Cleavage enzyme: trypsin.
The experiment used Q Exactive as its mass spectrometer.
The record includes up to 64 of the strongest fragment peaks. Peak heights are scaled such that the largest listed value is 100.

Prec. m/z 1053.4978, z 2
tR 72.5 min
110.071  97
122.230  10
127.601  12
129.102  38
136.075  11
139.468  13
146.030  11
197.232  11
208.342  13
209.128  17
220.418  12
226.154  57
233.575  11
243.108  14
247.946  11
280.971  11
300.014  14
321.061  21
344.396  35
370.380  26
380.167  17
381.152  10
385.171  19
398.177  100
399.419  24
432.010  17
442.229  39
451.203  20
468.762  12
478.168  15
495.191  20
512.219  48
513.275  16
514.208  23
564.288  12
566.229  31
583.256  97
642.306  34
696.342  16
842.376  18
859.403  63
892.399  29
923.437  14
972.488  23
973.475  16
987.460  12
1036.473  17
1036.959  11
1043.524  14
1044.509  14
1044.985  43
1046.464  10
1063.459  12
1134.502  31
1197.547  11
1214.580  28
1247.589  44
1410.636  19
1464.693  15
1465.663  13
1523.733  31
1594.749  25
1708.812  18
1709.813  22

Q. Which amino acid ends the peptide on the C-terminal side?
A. The residue is asparagine (N).

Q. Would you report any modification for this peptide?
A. Nope.

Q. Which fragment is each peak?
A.
110.07  imm(H)
136.08  imm(Y)
209.13  b2-NH3
226.15  b2
243.11  y2-H2O
380.17  y3-H2O
381.15  y3-NH3
385.17  internal PTDA
398.18  y3
442.23  b4
451.20  internal ANHQ
495.19  y4-NH3
512.22  y4
566.23  y5-NH3
583.26  y5
642.31  b6
696.34  y6
842.38  y7-NH3
859.40  y7
892.40  b8
923.44  b17++
972.49  y8
987.46  b18++
1043.52  y9
1044.99  p-NH3++
1063.46  b10
1134.50  b11
1197.55  y11-NH3
1214.58  y11
1247.59  b12
1410.64  b13
1464.69  y13
1523.73  b14
1708.81  b16
1709.81  b16 13C

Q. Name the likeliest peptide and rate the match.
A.
  KPTDAESYGNAIYIANHQN, almost certain, 99%

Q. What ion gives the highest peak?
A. The identity of the m/z 398.177 peak is y3: the last 3 residues (HQN), charge 1+.

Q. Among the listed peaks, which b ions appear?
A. b2, b4, b6, b8, b10, b11, b12, b13, b14, b16, b17 and b18.

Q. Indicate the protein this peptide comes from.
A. 1-acyl-sn-glycerol-3-phosphate acyltransferase (plsC, P26647, Escherichia coli), residues 57 to 75.